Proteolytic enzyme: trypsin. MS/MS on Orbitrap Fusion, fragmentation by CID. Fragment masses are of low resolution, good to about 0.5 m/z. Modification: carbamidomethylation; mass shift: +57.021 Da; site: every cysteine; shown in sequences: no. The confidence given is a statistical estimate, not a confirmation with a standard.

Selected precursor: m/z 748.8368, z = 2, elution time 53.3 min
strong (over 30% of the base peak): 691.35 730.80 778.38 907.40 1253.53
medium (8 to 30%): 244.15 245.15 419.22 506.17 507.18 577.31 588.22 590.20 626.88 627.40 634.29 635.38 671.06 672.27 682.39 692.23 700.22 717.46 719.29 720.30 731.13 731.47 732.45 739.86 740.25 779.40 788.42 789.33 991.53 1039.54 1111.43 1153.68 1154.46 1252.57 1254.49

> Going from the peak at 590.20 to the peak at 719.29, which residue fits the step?
Spacing 129.09 -> glutamate (E), residue mass 129.04.

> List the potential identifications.
#1 LMVDMESGGASSNAK | high

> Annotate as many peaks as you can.
419.22: y4
506.17: y5
577.31: y6
634.29: y7
691.35: y8
778.38: y9
907.40: y10
1252.57: y13
626.88: y13++
245.15: b2
590.20: b5
719.29: b6
991.53: b10
788.42: b7-H2O
739.86: parent-H2O++
507.18: y5 iso1
635.38: y7 iso1
692.23: y8 iso1
720.30: b6 iso1
779.40: y9 iso1

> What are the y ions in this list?
y4, y5, y6, y7, y8, y9, y10 and y13.